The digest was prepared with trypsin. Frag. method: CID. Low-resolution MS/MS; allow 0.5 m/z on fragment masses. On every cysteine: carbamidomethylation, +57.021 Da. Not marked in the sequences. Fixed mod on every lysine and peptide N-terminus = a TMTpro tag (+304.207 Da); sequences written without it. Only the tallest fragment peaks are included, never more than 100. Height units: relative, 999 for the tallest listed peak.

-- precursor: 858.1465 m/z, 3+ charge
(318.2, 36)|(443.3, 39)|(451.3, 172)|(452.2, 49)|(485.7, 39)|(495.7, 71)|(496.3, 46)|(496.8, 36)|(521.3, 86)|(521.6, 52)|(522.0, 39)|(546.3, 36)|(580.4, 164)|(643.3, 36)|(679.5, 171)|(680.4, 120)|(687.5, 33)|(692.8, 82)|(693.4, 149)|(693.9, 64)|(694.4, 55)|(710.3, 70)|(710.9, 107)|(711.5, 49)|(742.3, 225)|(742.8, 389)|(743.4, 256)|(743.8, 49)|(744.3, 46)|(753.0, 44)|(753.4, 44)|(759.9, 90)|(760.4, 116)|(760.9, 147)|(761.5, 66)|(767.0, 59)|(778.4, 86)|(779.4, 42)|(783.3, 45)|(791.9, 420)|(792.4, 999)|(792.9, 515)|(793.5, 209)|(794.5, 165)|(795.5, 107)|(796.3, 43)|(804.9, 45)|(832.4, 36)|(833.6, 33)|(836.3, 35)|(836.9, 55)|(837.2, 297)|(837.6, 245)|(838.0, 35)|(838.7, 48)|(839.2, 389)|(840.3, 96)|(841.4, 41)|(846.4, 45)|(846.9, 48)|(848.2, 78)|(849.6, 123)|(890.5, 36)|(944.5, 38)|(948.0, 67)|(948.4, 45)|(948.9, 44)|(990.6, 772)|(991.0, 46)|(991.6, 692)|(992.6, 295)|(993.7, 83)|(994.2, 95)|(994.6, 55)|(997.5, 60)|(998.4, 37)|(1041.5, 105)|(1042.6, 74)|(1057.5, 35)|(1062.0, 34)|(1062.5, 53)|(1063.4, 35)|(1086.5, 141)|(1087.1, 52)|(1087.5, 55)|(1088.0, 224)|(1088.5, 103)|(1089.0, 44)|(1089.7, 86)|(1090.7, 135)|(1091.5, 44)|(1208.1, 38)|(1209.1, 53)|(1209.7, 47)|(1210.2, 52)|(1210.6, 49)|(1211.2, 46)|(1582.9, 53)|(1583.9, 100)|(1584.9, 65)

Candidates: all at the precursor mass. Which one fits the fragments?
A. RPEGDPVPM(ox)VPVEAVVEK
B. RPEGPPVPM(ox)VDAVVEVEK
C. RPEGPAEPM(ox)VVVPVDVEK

Final answer: C, RPEGPAEPM(ox)VVVPVDVEK.

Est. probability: 99%
Fragment assignments: 792.4 (b12++), 990.6 (y6), 742.8 (b11++), 451.3 (y1), 679.5 (y3), 794.5 (y4), 580.4 (y2), 795.5 (y4 isotope), 1041.5 (b7), 1089.7 (y7), 521.3 (b7++), 692.8 (b10++), 1042.6 (b7 isotope), 1582.9 (b12), 452.2 (y1 isotope), 643.3 (b9++), 687.5 (b3)